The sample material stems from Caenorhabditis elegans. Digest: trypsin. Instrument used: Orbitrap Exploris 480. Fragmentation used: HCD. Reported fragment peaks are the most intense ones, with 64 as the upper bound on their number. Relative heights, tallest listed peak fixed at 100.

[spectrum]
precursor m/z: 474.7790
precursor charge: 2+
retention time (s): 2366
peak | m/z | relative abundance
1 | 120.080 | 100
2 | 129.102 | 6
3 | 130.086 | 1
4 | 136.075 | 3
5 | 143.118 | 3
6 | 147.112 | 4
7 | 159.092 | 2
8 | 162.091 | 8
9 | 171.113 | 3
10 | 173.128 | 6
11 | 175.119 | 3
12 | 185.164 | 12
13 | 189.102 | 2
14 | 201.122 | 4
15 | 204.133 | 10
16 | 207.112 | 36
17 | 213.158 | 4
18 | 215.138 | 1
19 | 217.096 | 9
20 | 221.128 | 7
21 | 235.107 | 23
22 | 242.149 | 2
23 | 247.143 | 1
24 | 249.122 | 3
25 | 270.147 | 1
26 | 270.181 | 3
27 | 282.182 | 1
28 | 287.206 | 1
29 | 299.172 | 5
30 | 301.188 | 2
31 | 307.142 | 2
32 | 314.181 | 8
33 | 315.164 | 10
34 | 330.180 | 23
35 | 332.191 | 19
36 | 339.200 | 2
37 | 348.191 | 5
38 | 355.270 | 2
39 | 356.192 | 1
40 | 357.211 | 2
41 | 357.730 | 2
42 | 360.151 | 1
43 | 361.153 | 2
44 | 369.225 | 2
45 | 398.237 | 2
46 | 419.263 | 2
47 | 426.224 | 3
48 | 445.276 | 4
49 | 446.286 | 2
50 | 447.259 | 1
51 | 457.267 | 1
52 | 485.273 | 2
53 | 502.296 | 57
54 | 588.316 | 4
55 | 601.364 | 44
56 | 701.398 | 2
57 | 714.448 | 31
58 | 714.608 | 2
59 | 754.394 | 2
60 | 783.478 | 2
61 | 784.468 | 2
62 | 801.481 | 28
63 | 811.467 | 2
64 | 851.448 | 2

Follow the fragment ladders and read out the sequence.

The precursor's neutral mass is 947.543 Da, given m/z 474.7790 and charge 2+.

y ions read from the C-terminal end; the starting point is water plus a proton (19.018):
y1 147.112: +128.094 = K
y2 204.133: +57.021 = G
y3 332.191: +128.058 = Q
y4 445.276: +113.085 = L/I
y5 502.296: +57.020 = G
y6 601.364: +99.068 = V
y7 714.448: +113.084 = L/I
y8 801.481: +87.033 = S
Between the last y ion and the whole peptide (MH+): 147.07 = F

b ions in order from the N-terminus, measured from a proton (1.007):
b2 235.107: +234.100 = a gap, perhaps A + Y, or F + S, or H + P
b3 348.191: +113.084 = L/I
b4 447.259: +99.068 = V

The peptide in the match is FSLVGIQGK, at 947.544 Da by calculation. The masses do not tell L from I, so that choice is not read from the ladders.

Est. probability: 0.99
Identified fragments:
* 120.080 = immonium F
* 502.296 = y5
* 601.364 = y6
* 207.112 = a2
* 714.448 = y7
* 801.481 = y8
* 235.107 = b2
* 330.180 = b3-H2O
* 332.191 = y3
* 185.164 = internal LV-CO
* 315.164 = y3-NH3
* 204.133 = y2
* 217.096 = b2-H2O
* 314.181 = y3-H2O
* 129.102 = y1-H2O
* 173.128 = internal SL-CO
* 348.191 = b3
* 299.172 = internal GIQ
* 201.122 = internal SL
* 213.158 = internal LV
* 445.276 = y4
* 147.112 = y1
* 171.113 = internal GI
* 270.181 = internal LVG
* 143.118 = internal GI-CO
* 398.237 = internal VGIQ
* 357.211 = internal SLVG
* 242.149 = internal IQ
* 357.730 = y7(2+)
* 485.273 = y5-NH3
* 419.263 = a4
* 301.188 = y6(2+)
* 356.192 = internal GIQG
* 130.086 = y1-NH3
* 447.259 = b4